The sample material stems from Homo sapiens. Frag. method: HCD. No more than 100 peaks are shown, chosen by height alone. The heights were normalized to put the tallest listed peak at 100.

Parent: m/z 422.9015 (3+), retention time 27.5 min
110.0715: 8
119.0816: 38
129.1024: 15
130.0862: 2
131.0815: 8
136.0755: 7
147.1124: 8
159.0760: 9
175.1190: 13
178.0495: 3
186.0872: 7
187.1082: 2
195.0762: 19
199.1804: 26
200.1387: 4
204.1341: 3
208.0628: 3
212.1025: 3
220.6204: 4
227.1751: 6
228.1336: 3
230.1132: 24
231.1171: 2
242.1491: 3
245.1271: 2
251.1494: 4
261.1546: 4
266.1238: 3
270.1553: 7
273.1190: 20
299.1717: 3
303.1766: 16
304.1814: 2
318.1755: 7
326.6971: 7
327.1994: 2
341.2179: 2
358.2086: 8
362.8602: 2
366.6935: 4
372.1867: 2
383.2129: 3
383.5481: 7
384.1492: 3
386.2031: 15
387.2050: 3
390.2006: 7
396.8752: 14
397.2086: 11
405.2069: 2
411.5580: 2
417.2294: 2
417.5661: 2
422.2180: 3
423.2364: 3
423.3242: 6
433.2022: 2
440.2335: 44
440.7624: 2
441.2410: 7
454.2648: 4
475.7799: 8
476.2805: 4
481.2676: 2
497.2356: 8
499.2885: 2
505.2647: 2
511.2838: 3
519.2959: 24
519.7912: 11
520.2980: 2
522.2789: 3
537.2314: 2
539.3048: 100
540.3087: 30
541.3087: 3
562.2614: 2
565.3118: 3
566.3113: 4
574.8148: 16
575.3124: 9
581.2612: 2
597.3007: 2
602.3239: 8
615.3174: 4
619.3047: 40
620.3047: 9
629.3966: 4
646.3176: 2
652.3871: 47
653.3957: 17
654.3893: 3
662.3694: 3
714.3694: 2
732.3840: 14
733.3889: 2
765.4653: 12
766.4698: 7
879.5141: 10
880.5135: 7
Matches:
1. TQSANLIVHQR (high, 99%)
PTMs: none
Error: -1.1 ppm
Backbone bonds with an ion: 9 of 10
Observed mass: 1265.683 Da
Peaks accounted for:
y1 +R	175.1190
y2 +Q	303.1766
y3 +H	440.2335
y3^2+	220.6204
y4 +V	539.3048
y4^2+	270.1553
y5 +I	652.3871
y5^2+	326.6971
y6 +L	765.4653
y7 +N	879.5141
y8^2+ +A	475.7799
y9^2+ +S	519.2959
b2 +TQ	230.1132
y4-NH3	522.2789
y10-NH3^2+	574.8148
b2-H2O	212.1025
b6-H2O	597.3007
prec-NH3^3+	417.2294
internal SA-CO	131.0815
internal SA	159.0760
internal AN	186.0872
internal LI-CO	199.1804
internal NL-CO	200.1387
internal LI	227.1751
internal NL	228.1336
internal HQ	266.1238
internal SAN	273.1190
internal ANL	299.1717
internal NLI	341.2179
internal SANL	386.2031
imm(H)	110.0715
b2 isotope	231.1171
y2 isotope	304.1814
y5^2+ isotope	327.1994
internal SANL isotope	387.2050
prec-NH3^3+ isotope	417.5661
y3 isotope	441.2410
y8^2+ isotope	476.2805
y4 isotope	540.3087
y4 2nd isotope	541.3087
y10-NH3^2+ isotope	575.3124
y5 isotope	653.3957
y6 isotope	766.4698
y7 isotope	880.5135